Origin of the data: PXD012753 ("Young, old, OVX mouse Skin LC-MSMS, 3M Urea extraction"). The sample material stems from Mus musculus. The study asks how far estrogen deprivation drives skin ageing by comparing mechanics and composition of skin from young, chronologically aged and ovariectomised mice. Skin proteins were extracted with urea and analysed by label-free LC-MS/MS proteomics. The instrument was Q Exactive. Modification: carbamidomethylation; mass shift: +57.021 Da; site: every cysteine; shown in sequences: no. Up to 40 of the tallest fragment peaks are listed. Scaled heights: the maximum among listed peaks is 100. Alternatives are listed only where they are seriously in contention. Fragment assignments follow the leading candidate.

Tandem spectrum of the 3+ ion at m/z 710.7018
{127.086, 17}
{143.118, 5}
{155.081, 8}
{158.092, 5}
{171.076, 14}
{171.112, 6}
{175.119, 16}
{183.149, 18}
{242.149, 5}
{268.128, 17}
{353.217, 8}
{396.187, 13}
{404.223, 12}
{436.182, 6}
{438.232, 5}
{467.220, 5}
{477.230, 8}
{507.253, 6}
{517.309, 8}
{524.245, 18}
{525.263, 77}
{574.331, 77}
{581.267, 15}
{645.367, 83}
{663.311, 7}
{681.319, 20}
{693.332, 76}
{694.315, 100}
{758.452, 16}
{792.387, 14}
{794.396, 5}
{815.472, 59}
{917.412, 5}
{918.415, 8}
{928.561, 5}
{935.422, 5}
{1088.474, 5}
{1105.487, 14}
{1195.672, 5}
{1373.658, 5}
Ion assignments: 175.12 = y1 +R, 404.22 = y4 +TGA, 517.31 = y5 +L, 574.33 = y6 +G, 645.37 = y7 +A, 758.45 = y8 +I, 815.47 = y9 +G, 928.56 = y10 +L, 1195.67 = y13 +P(ox)GP, 171.08 = b2 +GP(ox), 268.13 = b3 +P, 396.19 = b5 +GA, 524.25 = b6 +Q, 581.27 = b7 +G, 694.32 = b8 +P(ox), 935.42 = b11 +PGS, 1105.49 = b13 +P(ox)G, 158.09 = y1-NH3, 917.41 = b11-H2O, 127.09 = int PG-CO, 143.12 = int LG-CO, 155.08 = int PG, 171.11 = int LG, 242.15 = int GIA, 438.23 = int P(ox)GPLG, 467.22 = int P(ox)PGAQ
Candidate sequences: {"GP(ox)PGAQGP(ox)PGSP(ox)GPLGIAGLTGAR": "outside chance", "GP(ox)PGAQGPP(ox)GSP(ox)GPLGIAGLTGAR": "outside chance", "GPP(ox)GAQGP(ox)PGSP(ox)GPLGIAGLTGAR": "outside chance", "GPP(ox)GAQGPP(ox)GSP(ox)GPLGIAGLTGAR": "outside chance"}
The fragments leave the site open.